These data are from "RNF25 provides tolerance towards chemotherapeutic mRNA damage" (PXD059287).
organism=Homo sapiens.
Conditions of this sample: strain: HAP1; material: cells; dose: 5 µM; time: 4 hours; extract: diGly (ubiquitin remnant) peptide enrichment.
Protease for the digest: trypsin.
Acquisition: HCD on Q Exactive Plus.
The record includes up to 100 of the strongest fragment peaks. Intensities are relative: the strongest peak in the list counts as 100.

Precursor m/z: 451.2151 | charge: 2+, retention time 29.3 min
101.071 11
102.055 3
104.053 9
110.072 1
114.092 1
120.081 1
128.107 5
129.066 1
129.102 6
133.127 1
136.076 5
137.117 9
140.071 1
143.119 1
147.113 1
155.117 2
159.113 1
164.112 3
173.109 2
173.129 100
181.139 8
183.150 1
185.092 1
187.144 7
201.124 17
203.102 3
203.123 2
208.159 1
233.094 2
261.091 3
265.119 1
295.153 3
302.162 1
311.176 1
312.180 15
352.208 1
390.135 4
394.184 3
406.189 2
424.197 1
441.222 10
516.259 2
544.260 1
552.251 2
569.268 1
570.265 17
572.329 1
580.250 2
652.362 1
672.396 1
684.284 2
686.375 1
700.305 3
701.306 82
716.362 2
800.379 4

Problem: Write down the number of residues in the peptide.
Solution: It contains 7 residues.

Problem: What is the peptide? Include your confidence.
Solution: TVMEEMR[+6.0201] (99%)

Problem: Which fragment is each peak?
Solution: y1 181.139, y2 312.180, y3 441.222, y4 570.265, y5 701.306, y6 800.379, b2 201.124, y1-17 164.112, y2-17 295.153, y3-17 424.197, y4-18 552.251, y5-17 684.284, a2 173.129, int(ME-28) 233.094, int(ME) 261.091, int(MEE) 390.135, imm. E 102.055, imm. M 104.053

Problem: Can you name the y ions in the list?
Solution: y1, y2, y3, y4, y5 and y6.